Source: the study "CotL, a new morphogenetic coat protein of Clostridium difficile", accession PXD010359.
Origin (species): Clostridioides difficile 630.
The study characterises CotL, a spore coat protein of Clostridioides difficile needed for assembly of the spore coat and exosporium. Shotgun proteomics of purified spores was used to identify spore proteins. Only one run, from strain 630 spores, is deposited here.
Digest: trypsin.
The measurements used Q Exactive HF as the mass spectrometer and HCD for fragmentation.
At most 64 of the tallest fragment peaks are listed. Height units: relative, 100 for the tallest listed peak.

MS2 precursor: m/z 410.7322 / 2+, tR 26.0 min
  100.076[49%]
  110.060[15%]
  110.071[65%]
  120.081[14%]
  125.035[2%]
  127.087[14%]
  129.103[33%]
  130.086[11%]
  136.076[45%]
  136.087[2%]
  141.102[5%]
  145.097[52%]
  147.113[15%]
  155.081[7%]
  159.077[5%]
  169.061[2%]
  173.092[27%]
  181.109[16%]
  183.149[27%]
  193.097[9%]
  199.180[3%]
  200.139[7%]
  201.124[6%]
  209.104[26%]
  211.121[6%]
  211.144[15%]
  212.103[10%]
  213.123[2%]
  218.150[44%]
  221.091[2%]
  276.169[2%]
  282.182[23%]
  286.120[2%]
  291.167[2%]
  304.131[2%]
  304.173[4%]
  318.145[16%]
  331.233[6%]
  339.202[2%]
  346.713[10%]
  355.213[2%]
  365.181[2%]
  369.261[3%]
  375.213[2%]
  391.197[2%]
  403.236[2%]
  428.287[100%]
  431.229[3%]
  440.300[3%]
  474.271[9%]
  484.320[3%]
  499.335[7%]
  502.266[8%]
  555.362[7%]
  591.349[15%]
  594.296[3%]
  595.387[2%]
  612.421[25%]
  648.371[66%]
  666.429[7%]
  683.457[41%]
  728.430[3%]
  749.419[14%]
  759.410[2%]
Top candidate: ATGYPIAK
Chance of being right: 99%
Mods: none
Theoretical neutral mass: 819.4491 Da
Intensity explained: 60%
Cleavages seen: 7 of 7
Residues whose order the peaks leave open: none
Peak assignments:
m/z 129.10: y1-H2O+
m/z 130.09: y1-NH3+
m/z 136.08: imm Y
m/z 145.10: a2+
m/z 147.11: y1+
m/z 155.08: b2-H2O+
m/z 159.08: internal TG
m/z 173.09: b2+
m/z 183.15: internal PI-CO
m/z 193.10: internal GY-CO
m/z 200.14: y2-H2O+
m/z 201.12: y2-NH3+
m/z 211.14: internal PI
m/z 212.10: b3-H2O+
m/z 218.15: y2+
m/z 221.09: internal GY
m/z 282.18: internal PIA
m/z 318.15: internal GYP
m/z 331.23: y3+
m/z 375.21: y7++
m/z 428.29: y4+
m/z 431.23: internal GYPI
m/z 591.35: y5+
m/z 648.37: y6+
m/z 749.42: y7+